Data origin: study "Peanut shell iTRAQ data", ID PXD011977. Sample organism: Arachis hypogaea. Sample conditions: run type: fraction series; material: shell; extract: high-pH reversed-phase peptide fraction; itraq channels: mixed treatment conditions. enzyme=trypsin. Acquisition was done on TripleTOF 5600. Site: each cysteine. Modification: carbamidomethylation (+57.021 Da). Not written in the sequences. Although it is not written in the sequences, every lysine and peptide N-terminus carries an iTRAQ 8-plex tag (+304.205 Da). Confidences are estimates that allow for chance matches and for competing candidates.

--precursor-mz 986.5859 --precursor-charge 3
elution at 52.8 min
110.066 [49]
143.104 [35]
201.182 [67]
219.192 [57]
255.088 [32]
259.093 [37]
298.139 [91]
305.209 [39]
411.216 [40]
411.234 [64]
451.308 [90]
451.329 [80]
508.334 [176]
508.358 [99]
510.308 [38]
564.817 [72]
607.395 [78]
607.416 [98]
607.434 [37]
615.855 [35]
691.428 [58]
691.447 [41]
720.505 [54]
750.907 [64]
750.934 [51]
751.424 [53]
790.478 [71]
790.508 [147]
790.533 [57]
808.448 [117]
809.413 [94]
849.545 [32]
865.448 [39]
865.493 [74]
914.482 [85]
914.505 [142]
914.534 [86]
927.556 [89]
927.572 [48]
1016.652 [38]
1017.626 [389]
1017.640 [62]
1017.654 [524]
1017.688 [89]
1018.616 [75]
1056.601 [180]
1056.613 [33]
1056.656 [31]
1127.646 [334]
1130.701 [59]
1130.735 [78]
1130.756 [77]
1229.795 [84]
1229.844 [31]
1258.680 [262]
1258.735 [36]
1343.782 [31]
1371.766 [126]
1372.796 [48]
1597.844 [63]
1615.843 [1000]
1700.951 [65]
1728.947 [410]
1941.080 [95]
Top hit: TLTAVHEAMLEDIVLPAEIVGK [firm, 99%]
PTMs: only the fixed ones; Molecular formula: C119[13C]14H225N31[15N]2O39S; Calculated monoisotopic mass: 2956.6769 Da; Mass error: +19.9 ppm; Share of listed intensity explained: 57%; Cleavages seen: 17 of 21; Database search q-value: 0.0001; Precursor neutral mass: 2956.736 Da; Residues the ladder does not order: T1-A4, P16-A17
Ions assigned: [(451.329, "y1"), (508.334, "y2"), (607.416, "y3"), (691.428, "b4"), (720.505, "y4"), (750.907, "b11(2+)"), (790.508, "b5"), (849.545, "y5"), (914.505, "b14(2+)"), (927.556, "b6"), (1017.626, "y7"), (1056.601, "b7"), (1127.646, "b8"), (1130.701, "y8"), (1229.795, "y9"), (1258.680, "b9"), (1343.782, "a10"), (1371.766, "b10"), (1597.844, "b12-H2O"), (1615.843, "b12"), (1728.947, "b13"), (1941.080, "b15")]